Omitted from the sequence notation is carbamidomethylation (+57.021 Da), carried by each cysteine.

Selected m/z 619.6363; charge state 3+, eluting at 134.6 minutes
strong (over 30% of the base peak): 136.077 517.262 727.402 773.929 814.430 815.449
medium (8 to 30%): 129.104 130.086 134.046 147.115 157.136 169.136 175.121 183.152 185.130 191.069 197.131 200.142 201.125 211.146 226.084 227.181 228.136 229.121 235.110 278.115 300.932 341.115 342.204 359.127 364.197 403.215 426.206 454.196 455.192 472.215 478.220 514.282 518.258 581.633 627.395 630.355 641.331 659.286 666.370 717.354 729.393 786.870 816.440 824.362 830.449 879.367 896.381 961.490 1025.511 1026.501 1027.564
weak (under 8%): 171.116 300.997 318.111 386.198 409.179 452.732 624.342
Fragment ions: 136.077 is Imm-Y, 175.121 is y1, 226.084 is b2-H2O, 341.115 is b3-H2O, 359.127 is b3, 364.197 is y6^2, 403.215 is y3, 454.196 is b4-H2O, 472.215 is b4, 517.262 is y4, 630.355 is y5, 727.402 is y6, 814.430 is y7, 879.367 is b7-NH3, 896.381 is b7, 961.490 is y8
Suggested sequence: ENDIYNFFSPLNPMR
ID confidence: 90%
Monoisotopic mass: 1855.8563 Da
Error: +16.5 ppm
Bonds covered: 9 of 14
Protein: Heterogeneous nuclear ribonucleoprotein H2 (HNRNPH2, P55795)
Location: 302-316
Taxon: Homo sapiens
Specificity: one end was not made by the enzyme
Order not shown by the fragments: E1-D3, Y5-F7, P13-M14

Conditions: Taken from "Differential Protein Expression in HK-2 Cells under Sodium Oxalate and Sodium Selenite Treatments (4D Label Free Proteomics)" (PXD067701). Species sampled: Homo sapiens. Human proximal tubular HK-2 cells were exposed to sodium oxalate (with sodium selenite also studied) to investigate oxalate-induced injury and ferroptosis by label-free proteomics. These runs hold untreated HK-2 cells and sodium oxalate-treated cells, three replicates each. Sample details: strain: HK-2; material: cells; treatment: sodium oxalate. The digesting enzyme was trypsin. The instrument was Q Exactive, and the fragmentation method was HCD.